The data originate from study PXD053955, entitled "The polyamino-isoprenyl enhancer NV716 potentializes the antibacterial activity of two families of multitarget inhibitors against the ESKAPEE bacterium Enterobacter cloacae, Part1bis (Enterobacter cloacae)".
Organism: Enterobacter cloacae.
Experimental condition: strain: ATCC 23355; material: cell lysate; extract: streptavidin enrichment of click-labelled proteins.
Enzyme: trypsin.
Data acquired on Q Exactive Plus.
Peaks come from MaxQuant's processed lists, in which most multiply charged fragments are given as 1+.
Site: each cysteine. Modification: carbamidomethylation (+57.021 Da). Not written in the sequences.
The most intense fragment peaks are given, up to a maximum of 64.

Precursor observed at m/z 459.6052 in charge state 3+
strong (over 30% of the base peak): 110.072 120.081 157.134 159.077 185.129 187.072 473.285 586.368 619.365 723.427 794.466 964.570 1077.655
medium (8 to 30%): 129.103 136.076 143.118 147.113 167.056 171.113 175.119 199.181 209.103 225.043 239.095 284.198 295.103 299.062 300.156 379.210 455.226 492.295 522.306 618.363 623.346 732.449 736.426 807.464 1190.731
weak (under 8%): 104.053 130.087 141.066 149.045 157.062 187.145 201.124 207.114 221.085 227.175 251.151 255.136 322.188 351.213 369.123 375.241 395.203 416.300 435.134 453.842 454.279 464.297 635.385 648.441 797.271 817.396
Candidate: DALIGLAHIAVQR [near certain, 99%]
Molecular formula: C61H105N19O17 | Theoretical neutral mass: 1375.7936 Da | Error: +0.1 ppm | Bonds covered: 9 of 12
Peak identities:
- H immonium, 110.072
- IG-CO internal, 143.118
- AL-CO internal, 157.134
- a_2, 159.077
- IG internal, 171.113
- y_1, 175.119
- AL internal, 185.129
- b_2, 187.072
- LI-CO internal, 199.181
- AH internal, 209.103
- LI internal, 227.175
- HI internal, 251.151
- LIG internal, 284.198
- b_3, 300.156
- LAH internal, 322.188
- GLAH internal, 379.210
- y_8++, 454.279
- y_4, 473.285
- y_5, 586.368
- y_6, 723.427
- y_7, 794.466
- y_9, 964.570
- y_10, 1077.655
- y_11, 1190.731